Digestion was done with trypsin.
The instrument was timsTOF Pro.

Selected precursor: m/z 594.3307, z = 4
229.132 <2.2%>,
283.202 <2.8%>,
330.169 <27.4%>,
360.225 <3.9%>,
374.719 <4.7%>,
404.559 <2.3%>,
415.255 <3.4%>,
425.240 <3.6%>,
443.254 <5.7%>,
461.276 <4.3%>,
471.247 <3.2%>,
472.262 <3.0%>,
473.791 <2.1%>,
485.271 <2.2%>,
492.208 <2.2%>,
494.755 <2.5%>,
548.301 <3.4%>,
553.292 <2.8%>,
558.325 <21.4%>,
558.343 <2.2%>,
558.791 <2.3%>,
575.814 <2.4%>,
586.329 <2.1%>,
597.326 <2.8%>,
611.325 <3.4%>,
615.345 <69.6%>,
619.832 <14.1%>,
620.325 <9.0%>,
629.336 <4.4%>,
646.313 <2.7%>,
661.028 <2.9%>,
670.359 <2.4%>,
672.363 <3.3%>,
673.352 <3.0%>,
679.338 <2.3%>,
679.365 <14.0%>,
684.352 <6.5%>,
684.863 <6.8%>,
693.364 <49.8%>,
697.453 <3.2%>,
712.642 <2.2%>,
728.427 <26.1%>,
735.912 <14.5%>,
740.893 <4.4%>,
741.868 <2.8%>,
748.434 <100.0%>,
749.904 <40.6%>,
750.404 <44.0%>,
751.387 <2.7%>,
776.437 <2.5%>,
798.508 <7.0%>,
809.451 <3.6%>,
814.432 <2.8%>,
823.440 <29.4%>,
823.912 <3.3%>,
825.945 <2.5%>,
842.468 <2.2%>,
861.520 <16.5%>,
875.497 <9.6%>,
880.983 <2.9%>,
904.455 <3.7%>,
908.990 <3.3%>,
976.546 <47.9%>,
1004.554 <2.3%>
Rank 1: VGLKDPNKPIGTFMFLGPTGVGK via the M+1 peak (prob. 90%)
Elemental formula: C110H177N27O29S; Theoretical neutral mass: 2372.2926 Da; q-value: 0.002; Order taken from the database: V1-M14, G20-K23
Labelled peaks: y4 360.23; y5-H2O 443.25; y5 461.28; y6 558.33; y7-H2O 597.33; y7 615.35; y8 728.43; b14-H2O^2 740.89; b14^2 749.90; b14^2 13C 750.40; b15-H2O^2 814.43; b15^2 823.44; y9 875.50